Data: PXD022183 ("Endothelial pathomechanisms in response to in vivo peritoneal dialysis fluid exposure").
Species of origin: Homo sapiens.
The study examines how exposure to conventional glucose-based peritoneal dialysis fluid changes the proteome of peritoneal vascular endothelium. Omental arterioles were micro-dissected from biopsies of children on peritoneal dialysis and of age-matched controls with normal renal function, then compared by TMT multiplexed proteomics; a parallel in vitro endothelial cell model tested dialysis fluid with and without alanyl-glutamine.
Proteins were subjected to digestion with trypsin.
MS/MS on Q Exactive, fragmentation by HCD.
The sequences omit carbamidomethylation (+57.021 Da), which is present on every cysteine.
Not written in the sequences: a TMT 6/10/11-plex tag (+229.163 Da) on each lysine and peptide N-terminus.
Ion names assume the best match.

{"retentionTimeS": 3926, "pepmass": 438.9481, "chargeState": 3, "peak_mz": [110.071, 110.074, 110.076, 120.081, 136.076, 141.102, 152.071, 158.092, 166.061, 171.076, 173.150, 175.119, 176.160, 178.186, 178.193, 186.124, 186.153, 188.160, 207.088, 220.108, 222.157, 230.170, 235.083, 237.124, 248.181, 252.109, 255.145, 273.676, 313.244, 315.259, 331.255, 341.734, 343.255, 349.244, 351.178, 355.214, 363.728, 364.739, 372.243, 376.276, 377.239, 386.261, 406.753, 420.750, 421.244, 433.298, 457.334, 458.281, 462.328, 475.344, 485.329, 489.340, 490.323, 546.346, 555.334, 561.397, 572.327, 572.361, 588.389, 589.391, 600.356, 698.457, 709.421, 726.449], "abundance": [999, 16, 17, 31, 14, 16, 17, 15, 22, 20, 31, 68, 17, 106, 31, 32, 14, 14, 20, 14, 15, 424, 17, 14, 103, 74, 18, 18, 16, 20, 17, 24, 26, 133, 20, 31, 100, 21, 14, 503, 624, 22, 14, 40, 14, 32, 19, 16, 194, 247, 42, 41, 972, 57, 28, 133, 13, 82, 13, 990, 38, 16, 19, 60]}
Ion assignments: {"376.28": "y1 +K", "475.34": "y2 +V", "377.24": "b1 +F", "490.32": "b2 +L", "589.39": "b3 +V", "726.45": "b4 +H", "363.73": "b4^2", "420.75": "b5^2 +N", "457.33": "y2-18", "572.36": "y3-17", "709.42": "y4-17", "355.21": "y4-17^2", "349.24": "a1", "462.33": "a2", "561.40": "a3", "698.46": "a4", "252.11": "HN internal", "351.18": "VHN internal", "110.07": "H immonium", "120.08": "F immonium", "230.17": "intact tag"}
Top candidate: FLVHNVK, 0.99
Explained intensity: 83%; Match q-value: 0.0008; From protein: Large ribosomal subunit protein eL32 (RPL32, P62910); Species: Homo sapiens; Precursor neutral mass: 1313.822 Da